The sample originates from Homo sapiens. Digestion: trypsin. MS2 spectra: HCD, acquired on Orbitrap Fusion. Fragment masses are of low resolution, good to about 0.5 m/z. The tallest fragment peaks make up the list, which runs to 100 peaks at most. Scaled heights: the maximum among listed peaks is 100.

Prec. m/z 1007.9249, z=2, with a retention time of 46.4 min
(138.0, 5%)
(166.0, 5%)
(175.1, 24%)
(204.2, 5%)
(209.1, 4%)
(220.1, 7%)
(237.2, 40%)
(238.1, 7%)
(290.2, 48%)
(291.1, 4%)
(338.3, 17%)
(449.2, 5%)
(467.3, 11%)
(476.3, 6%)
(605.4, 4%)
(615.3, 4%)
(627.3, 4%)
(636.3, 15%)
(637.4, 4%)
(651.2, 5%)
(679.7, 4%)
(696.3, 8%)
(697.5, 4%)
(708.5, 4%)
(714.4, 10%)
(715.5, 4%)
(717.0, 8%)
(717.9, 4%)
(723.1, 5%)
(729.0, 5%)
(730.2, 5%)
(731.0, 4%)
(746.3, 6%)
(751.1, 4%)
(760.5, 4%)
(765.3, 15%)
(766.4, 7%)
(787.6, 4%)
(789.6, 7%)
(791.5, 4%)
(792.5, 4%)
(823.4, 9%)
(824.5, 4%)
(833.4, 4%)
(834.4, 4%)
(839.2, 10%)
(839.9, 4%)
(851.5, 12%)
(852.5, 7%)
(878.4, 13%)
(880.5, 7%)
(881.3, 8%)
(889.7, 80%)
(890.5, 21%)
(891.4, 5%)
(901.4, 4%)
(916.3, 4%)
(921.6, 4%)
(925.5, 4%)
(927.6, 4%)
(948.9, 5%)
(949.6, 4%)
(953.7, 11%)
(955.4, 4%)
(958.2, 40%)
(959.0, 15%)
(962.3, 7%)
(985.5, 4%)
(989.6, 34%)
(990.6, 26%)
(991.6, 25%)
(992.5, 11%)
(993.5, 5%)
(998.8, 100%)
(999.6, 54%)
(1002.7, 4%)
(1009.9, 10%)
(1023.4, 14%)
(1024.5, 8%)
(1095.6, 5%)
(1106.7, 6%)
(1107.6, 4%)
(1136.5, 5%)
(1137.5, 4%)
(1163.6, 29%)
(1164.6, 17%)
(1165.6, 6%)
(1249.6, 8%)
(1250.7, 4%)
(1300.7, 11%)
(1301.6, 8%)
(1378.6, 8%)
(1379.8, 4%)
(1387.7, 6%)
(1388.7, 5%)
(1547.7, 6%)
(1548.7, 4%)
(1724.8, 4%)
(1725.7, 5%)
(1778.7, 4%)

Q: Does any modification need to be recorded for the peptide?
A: Yes, it bears carbamidomethylation on C4, carbamidomethylation on C5 and carbamidomethylation on C12.

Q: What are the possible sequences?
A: HKEC(cam)C(cam)HGDLLEC(cam)ADDR, 0.90

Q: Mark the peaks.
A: 175.1 is y1 | 290.2 is y2 | 476.3 is y4 | 636.3 is y5 | 637.4 is y5 13C | 765.3 is y6 | 766.4 is y6 13C | 878.4 is y7 | 881.3 is a7 | 998.8 is precursor-H2O²⁺ | 1024.5 is b8 | 1106.7 is y9 | 1107.6 is y9 13C | 1163.6 is y10 | 1164.6 is y10 13C | 1300.7 is y11 | 1301.6 is y11 13C | 1725.7 is b14

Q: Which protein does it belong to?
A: Albumin (ALB, P02769, Bos taurus), residues 265 to 280.

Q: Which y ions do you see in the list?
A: y1, y2, y4, y5, y6, y7, y9, y10 and y11.

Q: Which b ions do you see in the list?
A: b8 and b14.

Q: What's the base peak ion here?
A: m/z 998.8, ion precursor-H2O²⁺, the whole peptide after loss of water.